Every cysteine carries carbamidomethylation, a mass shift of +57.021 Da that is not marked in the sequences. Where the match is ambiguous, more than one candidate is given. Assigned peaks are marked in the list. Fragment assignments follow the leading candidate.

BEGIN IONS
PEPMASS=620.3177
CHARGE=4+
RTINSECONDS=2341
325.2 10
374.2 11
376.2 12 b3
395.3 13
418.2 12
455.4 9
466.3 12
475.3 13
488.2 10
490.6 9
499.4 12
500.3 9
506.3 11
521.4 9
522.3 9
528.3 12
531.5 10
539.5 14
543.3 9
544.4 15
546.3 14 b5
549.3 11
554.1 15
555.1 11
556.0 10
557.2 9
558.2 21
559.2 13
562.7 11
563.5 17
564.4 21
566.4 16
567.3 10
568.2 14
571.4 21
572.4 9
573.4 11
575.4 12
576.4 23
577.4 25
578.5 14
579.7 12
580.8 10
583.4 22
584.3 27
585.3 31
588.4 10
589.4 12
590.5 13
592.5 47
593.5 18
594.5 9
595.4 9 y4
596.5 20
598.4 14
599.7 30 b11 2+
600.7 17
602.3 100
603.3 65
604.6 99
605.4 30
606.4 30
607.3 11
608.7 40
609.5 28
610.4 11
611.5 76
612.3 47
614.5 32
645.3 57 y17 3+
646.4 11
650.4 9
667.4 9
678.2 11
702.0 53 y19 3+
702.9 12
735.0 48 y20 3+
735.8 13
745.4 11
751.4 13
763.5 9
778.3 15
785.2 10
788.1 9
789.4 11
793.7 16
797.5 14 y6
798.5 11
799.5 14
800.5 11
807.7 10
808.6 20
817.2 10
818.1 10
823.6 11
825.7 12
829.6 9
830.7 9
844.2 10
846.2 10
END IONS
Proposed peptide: M(ox)EVAVPVKQEAEGLALDSPWHR
Confidence: highly likely, 95%
Mods: oxidation on M1 | Elemental formula: C109H172N30O34S | Calculated mass: 2477.2373 Da | Matched intensity: 13% | Bond coverage: 6 of 21 | Observed mass: 2477.242 Da | Residues whose order the peaks leave open: M1-E2, A4-V5, P6-A11, E12-L16, D17-S18, P19-R22

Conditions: Conditions of this sample: run type: standard; material: synthetic tryptic peptide pool. Instrument used: Orbitrap Fusion ETD. Fragmentation used: CID. Fragments were measured at unit resolution, so match them within 0.5 m/z. These are synthetic peptides, not a digest.